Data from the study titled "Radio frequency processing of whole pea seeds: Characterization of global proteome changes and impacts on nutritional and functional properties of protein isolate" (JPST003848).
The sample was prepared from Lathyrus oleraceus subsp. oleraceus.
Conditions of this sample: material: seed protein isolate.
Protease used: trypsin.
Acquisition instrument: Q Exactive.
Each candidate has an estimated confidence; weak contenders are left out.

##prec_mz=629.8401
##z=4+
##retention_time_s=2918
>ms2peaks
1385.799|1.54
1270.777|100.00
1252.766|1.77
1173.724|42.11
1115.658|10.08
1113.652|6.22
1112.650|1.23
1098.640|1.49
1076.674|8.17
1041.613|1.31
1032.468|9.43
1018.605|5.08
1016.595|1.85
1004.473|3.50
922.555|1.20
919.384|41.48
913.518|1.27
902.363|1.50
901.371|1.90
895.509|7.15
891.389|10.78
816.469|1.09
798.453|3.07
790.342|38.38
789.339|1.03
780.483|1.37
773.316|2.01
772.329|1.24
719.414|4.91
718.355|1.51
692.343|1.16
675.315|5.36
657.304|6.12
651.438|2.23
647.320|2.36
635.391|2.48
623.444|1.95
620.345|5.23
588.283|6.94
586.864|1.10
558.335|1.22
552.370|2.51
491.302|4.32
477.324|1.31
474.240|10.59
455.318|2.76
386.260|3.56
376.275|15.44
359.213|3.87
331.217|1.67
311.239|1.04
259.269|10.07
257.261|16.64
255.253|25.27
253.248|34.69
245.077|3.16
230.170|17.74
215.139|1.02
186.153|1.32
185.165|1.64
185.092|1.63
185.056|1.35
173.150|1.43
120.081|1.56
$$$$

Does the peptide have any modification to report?
Yes (a TMT 6/10/11-plex tag on the N-terminus, a TMT 6/10/11-plex tag on K12 and a TMT 6/10/11-plex tag on K16).

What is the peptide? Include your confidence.
[TMT6plex]-EDNSDELVDPPK[TMT6plex]VEDK[TMT6plex]
Estimated confidence: 99%

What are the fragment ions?
230.170 [whole tag], 245.077 [int(DE)], 331.217 [a(1)], 359.213 [b(1)], 376.275 [y(1)], 455.318 [int(PK[TMT6plex])], 474.240 [b(2)], 491.302 [y(2)], 552.370 [int(PPK[TMT6plex])], 588.283 [b(3)], 620.345 [y(3)], 647.320 [a(4)], 651.438 [int(PPK[TMT6plex]V)], 657.304 [b(4)-H2O], 675.315 [b(4)], 719.414 [y(4)], 772.329 [b(5)-H2O], 773.316 [b(5)-NH3], 780.483 [int(PPK[TMT6plex]VE)], 790.342 [b(5)], 798.453 [int(PK[TMT6plex]VED)], 891.389 [a(6)], 895.509 [int(PPK[TMT6plex]VED)], 901.371 [b(6)-H2O], 902.363 [b(6)-NH3], 919.384 [b(6)], 1004.473 [a(7)], 1032.468 [b(7)], 1076.674 [y(5)], 1173.724 [y(6)], 1252.766 [y(7)-H2O], 1270.777 [y(7)], 1385.799 [y(8)]

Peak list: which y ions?
y1, y2, y3, y4, y5, y6, y7 and y8.